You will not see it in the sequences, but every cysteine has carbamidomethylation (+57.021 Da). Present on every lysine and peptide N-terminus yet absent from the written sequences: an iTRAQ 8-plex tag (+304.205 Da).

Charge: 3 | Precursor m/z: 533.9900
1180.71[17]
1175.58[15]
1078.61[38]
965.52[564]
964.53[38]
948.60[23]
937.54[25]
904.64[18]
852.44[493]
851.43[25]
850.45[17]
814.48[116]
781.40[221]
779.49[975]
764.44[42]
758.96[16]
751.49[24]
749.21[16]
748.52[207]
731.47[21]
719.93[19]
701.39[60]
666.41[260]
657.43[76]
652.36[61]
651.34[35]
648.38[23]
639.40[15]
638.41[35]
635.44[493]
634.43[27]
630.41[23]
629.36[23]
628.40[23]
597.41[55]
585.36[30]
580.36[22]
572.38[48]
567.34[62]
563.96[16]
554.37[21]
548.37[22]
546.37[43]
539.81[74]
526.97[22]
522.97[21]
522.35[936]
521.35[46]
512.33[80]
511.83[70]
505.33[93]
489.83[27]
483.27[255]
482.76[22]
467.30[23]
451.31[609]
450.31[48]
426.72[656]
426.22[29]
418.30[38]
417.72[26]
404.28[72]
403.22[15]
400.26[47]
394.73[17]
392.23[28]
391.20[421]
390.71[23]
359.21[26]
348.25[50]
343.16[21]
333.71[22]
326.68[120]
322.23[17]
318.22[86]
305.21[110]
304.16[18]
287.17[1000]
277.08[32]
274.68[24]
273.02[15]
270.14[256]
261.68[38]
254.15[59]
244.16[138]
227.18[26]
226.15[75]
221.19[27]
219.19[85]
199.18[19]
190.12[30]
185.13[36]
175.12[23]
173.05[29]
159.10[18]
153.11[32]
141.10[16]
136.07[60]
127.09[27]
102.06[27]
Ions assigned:
| m/z | ion |
|---|---|
| 451.31 | y1 +K |
| 522.35 | y2 +A |
| 261.68 | y2^2 |
| 635.44 | y3 +L |
| 318.22 | y3^2 |
| 748.52 | y4 +L |
| 948.60 | y6 +EA |
| 505.33 | b2 +SL |
| 652.36 | b3 +M(ox) |
| 781.40 | b4 +E |
| 852.44 | b5 +A |
| 965.52 | b6 +L |
| 1078.61 | b7 +L |
| 539.81 | y7-17^2 |
| 102.06 | immonium E |
| 305.21 | cleaved tag |
Top hit: SLM(ox)EALLAK
Estimated confidence: 99%
PTMs: oxidation on M3; Chemical formula: C57[13C]14H126N16[15N]2O20S; Monoisotopic mass: 1598.9527 Da; Explained intensity: 38%; Cleavages seen: 7 of 8; Source protein: AB hydrolase-1 domain-containing protein (PTTT1_LOCUS54450, A0A8J9X9G7); Protein positions: 156-164; Protein's organism: Phaeodactylum tricornutum; Stretches of unproven order: S1-L2

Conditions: The sample was obtained from Phaeodactylum tricornutum. The sample: material: cells. The digestion used trypsin. What were the spectra measured on? LTQ Orbitrap Velos.